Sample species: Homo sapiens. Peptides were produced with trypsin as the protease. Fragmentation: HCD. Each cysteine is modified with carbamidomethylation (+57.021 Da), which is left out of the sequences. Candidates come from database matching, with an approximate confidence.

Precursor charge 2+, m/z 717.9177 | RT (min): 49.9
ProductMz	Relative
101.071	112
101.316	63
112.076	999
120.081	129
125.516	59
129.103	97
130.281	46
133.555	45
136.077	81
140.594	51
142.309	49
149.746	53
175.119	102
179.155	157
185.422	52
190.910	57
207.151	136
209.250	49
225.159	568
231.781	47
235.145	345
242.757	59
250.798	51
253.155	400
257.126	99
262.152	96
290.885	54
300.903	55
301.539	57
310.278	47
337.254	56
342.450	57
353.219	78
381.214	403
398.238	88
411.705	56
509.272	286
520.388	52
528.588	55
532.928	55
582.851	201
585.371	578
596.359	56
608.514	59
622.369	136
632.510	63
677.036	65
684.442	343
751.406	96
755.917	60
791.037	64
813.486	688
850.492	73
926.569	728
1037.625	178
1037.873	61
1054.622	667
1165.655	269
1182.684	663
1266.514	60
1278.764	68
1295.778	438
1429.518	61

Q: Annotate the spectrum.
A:
* 175.119 = y1+ +R
* 262.152 = y2+ +S
* 585.371 = y5+ +PLI
* 684.442 = y6+ +V
* 813.486 = y7+ +E
* 926.569 = y8+ +L
* 1054.622 = y9+ +Q
* 1182.684 = y10+ +Q
* 1295.778 = y11+ +L
* 253.155 = b2+ +(+42.01)-PL
* 381.214 = b3+ +Q
* 509.272 = b4+ +Q
* 751.406 = b6+ +LE
* 398.238 = y7-H2O++
* 1165.655 = y10-NH3+
* 235.145 = b2-H2O+
* 112.076 = a1+
* 225.159 = a2+
* 353.219 = a3+
* 257.126 = internal-QQ
* 101.071 = imm(Q)

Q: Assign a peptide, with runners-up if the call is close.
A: {"(+42.01)-PLQQLEVPLISR": "99%"}

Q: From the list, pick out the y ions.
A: y1, y2, y5, y6, y7, y8, y9, y10 and y11.

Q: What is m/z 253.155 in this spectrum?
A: The peak at m/z 253.155 belongs to b2+, i.e. the first 2 residues (PL), charge 1+.

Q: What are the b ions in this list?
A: b2, b3, b4 and b6.

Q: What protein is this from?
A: Prostasin (PRSS8, Q16651), residues 187 to 198.